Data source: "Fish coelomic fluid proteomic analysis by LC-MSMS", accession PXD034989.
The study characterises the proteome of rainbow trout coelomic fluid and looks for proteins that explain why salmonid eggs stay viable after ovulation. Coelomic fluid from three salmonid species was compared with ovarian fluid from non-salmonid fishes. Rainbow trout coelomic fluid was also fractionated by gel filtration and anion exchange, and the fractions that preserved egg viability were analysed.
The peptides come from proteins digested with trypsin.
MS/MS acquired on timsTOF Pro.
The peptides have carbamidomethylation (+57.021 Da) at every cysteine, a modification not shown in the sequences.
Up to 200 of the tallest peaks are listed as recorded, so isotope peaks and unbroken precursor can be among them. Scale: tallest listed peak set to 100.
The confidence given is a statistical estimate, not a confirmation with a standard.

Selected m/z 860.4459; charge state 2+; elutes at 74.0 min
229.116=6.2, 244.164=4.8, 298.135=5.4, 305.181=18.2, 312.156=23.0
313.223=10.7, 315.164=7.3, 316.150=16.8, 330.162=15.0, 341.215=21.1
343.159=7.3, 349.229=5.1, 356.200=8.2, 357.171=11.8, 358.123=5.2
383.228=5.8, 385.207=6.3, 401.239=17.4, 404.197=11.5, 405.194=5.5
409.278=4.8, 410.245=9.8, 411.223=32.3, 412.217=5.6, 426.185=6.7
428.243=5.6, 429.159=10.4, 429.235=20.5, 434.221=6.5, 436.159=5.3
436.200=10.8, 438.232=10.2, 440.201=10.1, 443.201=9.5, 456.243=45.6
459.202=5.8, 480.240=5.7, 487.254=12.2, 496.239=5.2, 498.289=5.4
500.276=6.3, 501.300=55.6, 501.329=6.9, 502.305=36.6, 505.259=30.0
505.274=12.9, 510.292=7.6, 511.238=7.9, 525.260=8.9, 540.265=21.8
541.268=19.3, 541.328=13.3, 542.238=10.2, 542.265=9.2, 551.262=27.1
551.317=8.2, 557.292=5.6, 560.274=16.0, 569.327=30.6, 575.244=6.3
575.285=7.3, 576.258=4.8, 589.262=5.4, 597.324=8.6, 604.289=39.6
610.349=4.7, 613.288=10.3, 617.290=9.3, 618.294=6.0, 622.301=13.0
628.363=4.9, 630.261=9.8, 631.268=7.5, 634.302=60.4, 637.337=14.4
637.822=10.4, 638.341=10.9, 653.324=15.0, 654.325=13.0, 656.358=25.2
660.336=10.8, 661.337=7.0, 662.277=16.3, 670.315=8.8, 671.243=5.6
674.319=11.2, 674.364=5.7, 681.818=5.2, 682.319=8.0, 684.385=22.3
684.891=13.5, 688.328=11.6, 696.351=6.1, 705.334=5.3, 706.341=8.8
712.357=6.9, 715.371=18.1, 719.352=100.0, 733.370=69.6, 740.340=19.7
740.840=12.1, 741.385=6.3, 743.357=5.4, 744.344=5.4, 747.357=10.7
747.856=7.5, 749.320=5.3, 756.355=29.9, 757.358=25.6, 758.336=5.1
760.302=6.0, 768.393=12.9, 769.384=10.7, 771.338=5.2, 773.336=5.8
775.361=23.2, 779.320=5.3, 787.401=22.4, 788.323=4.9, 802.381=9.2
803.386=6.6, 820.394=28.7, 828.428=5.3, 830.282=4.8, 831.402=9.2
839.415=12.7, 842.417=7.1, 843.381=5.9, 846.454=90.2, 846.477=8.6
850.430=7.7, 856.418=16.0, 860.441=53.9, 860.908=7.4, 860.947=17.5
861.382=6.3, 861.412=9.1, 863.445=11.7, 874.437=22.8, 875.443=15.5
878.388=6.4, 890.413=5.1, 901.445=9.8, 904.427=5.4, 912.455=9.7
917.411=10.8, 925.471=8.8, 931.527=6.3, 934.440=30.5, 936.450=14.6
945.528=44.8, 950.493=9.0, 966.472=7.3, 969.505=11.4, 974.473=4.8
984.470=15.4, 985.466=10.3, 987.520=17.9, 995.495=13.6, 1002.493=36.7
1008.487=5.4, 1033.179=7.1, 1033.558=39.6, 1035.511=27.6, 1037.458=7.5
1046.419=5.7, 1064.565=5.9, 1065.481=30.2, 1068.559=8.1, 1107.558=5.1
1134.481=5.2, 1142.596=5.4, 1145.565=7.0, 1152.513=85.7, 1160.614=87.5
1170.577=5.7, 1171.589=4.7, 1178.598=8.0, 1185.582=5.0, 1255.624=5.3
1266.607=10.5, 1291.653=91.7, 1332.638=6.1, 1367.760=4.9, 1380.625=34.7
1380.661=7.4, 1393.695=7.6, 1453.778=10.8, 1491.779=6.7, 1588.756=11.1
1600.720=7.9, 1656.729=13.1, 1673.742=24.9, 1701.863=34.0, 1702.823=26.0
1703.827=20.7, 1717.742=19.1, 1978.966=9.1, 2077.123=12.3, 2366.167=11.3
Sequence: IDTVMQSVLVEAEGTK
Probability: 99%
Mods: none; Chemical formula: C73H126N18O27S; Calculated mass: 1718.8761 Da; Error: +0.7 ppm; Bond coverage: 12 of 15; Precursor neutral mass: 1718.877 Da; Order taken from the database: I1-D2, G14-K16
Ions assigned: b2 = 229.116; y3 = 305.181; b3-18 = 312.156; QSV internal = 315.164; DTV internal = 316.150; b3 = 330.162; a4 = 401.239; b4-18 = 411.223; b4 = 429.235; y4 = 434.221; y5-18 = 487.254; y5 = 505.259; b5-18 = 542.265; b5 = 560.274; y6 = 634.302; y12-17^2 = 637.822; a6 = 660.336; a6 isotope = 661.337; b6-18 = 670.315; b6 = 688.328; y7-18 = 715.371; y7 = 733.370; b7-17 = 758.336; b7 = 775.361; y8 = 846.454; b8-18 = 856.418; precursor^2 = 860.441; precursor^2 isotope = 860.947; b8 = 874.437; b8 isotope = 875.443; y9 = 945.528; b9-18 = 969.505; b9 = 987.520; b10-18 = 1068.559; y11-18 = 1142.596; y11 = 1160.614; y12 = 1291.653; y14 = 1491.779
Probably co-isolated: AGVINLSMNTPAFCKP, 2+, precursor 860.43. Ions: y2 = 244.164; b4 = 341.215; y3 = 404.197; y4 = 551.262; y5 = 622.301; y6 = 719.352; y7 = 820.394; y8 = 934.440; y9 = 1065.481; y10 = 1152.513